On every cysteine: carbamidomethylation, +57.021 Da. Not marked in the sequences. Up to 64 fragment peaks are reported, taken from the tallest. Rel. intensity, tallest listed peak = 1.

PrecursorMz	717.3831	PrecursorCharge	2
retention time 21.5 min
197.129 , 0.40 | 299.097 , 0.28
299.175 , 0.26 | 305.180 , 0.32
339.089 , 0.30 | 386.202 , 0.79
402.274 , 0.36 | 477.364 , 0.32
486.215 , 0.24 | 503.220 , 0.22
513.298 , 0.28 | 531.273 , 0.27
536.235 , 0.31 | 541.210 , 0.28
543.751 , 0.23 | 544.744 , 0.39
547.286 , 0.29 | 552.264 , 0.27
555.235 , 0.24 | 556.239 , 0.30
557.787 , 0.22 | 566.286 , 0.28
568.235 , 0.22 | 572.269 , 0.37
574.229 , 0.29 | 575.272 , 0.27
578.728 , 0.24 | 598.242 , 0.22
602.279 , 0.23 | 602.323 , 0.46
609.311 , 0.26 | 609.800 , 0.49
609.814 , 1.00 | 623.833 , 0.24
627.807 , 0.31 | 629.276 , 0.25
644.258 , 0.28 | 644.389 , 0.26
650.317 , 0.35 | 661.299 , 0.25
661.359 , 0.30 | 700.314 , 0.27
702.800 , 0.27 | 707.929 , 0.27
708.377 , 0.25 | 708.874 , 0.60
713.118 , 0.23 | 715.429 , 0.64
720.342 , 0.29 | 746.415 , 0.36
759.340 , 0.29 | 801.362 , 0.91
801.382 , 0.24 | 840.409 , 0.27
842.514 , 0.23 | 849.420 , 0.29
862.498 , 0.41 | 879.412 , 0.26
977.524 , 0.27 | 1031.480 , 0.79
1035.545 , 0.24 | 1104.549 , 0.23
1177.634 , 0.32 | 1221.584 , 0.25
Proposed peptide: KEQADFALEALAK - toss-up; KEQADFAIEALAK - toss-up
Ions assigned for the first candidate: 386.202 [b3], 402.274 [y4], 513.298 [y5-H2O], 543.751 [b10-NH3 2+], 552.264 [b10 2+], 555.235 [b5-NH3], 572.269 [b5], 644.389 [y6], 708.377 [precursor-H2O 2+], 708.874 [precursor-NH3 2+], 715.429 [y7], 862.498 [y8], 977.524 [y9]

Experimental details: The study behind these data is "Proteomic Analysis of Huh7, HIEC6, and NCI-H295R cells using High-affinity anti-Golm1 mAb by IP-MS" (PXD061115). The sample was prepared from Homo sapiens. Sample details: strain: NCI-H295R; treatment: control IgG pull-down; extract: immunoprecipitation. Protease used: trypsin. MS instrument: Bruker Daltonics timsTOF series.